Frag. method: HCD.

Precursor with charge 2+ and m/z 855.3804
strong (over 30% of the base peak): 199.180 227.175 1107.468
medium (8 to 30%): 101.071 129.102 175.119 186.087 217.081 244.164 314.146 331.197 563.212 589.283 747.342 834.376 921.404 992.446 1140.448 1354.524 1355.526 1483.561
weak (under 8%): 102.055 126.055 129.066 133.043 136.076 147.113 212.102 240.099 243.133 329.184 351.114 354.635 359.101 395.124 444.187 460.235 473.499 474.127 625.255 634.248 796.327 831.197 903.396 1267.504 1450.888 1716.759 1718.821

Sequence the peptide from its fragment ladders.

The 2+ precursor ion, m/z 855.3804, has neutral mass 1708.746 Da.

Starting from water plus a proton (19.018), the y series reads from the C-terminus:
y1 147.113: +128.095 = K
y2 244.164: +97.051 = P
y3 331.197: +87.033 = S
y4 460.235: +129.038 = E
y5 589.283: +129.048 = E
y7 747.342: +158.059 = a gap, perhaps A + S, or G + T
y8 834.376: +87.034 = S
y9 921.404: +87.028 = S
y10 992.446: +71.042 = A
y11 1107.468: +115.022 = D
y12 1267.504: +160.036 = C(+57.02)
y13 1354.524: +87.020 = S
y14 1483.561: +129.037 = E
Step from the last y ion to MH+: 226.19 = a gap, left open

Reading, N- to C-terminus: <gap 226.19>ESC(cam)DASS<gap 158.059>EESPK (unresolved stretches are given as masses).

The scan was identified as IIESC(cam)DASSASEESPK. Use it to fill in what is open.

226.19 = II (calculated 226.168)
158.059 = AS (calculated 158.069)
Its calculated mass is 1708.746 Da, and the precursor gives 1708.746.

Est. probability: 99%
Matched peaks: 102.055 [imm. E], 129.102 [y1-H2O], 133.043 [imm. C(cam)], 147.113 [y1], 199.180 [a2], 217.081 [internal ES], 227.175 [b2], 243.133 [internal IE], 244.164 [y2], 331.197 [y3], 460.235 [y4], 589.283 [y5], 625.255 [y12-H2O²⁺], 634.248 [y12²⁺], 747.342 [y7], 834.376 [y8], 903.396 [y9-H2O], 921.404 [y9], 992.446 [y10], 1107.468 [y11], 1267.504 [y12], 1354.524 [y13], 1483.561 [y14]